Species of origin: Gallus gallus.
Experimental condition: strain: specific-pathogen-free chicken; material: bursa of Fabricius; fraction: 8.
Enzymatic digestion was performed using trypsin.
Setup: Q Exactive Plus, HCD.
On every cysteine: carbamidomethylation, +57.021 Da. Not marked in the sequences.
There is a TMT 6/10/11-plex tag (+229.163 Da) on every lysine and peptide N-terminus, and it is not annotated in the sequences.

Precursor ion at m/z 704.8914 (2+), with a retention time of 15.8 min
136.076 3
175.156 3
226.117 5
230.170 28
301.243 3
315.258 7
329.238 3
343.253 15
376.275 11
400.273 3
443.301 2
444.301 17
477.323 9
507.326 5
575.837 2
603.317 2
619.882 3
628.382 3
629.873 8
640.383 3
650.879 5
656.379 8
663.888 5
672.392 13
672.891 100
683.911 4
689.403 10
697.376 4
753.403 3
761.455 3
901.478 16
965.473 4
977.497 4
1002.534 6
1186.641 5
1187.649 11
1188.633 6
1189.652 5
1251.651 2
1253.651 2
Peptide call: LTPDM(ox)ETK (confidence 99%)
PTMs: oxidation on M5
Precursor mass error: -0.2 ppm
Share of listed intensity explained: 67%
Cleavages seen: 5 of 7
Protein: Integrator complex subunit 3 (INTS3, A0A8V1AI04)
Observed mass: 1407.768 Da
Residues whose order the peaks leave open: P3-D4, M5-E6
Annotation: cleaved tag (230.170) | a1 (315.258) | b1 (343.253) | y1 (376.275) | b2 (444.301) | y2 (477.323) | a4 (628.382) | b4 (656.379) | prec-CH4SO++ (672.891) | y4-CH4SO (689.403) | y4 (753.403) | y6-CH4SO (901.478) | y6 (965.473) | y7-CH4SO (1002.534)